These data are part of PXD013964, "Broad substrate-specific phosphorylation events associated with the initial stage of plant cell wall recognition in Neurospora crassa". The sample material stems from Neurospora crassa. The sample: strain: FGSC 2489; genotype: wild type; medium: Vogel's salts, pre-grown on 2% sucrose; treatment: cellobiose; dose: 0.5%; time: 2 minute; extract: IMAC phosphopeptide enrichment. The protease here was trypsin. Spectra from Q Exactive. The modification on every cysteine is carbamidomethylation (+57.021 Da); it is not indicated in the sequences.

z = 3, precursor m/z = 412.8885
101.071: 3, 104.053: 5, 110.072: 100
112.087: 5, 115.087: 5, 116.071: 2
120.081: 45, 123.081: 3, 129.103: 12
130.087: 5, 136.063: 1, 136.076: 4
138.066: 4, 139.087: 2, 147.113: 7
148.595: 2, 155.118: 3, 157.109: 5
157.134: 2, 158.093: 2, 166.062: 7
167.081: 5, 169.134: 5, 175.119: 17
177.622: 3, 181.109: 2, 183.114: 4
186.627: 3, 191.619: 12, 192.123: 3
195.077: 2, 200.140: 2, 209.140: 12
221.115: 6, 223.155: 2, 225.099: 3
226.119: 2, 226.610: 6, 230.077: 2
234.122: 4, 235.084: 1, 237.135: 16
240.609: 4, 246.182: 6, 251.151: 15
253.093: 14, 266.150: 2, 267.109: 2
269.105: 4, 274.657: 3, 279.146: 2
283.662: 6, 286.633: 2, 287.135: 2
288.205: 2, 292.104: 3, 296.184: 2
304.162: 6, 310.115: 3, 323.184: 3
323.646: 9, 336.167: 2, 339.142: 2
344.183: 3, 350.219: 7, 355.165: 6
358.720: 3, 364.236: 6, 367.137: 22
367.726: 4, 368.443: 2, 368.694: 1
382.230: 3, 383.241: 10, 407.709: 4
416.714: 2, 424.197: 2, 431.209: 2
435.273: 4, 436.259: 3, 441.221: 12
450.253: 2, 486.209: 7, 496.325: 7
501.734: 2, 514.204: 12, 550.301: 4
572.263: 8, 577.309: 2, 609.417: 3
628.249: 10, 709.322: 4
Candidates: {"HDGGFNIIHVK": "99%"}
Elemental formula: C56H85N17O15; Mass error: +2.1 ppm; Cleavages seen: 10 of 10; Observed mass: 1235.644 Da; Order taken from the database: none
What each peak is: {"Imm-H": 110.072, "Imm-F": 120.081, "b4": 367.137, "int. HV": 237.135, "int. IH": 251.151, "b2": 253.093, "b5": 514.204, "int. HV-28": 209.140, "y1-18": 129.103, "y3": 383.241, "b6": 628.249, "a5": 486.209, "int. IHV": 350.219, "y4": 496.325, "y1": 147.113, "y2": 246.182, "int. IIH": 364.236, "y1-17": 130.087, "y10^2": 550.301, "a2": 225.099, "y3^2": 192.123, "b3": 310.115, "b3-18": 292.104, "int. IH-28": 223.155, "a4": 339.142, "int. DGG": 230.077, "b2-18": 235.084}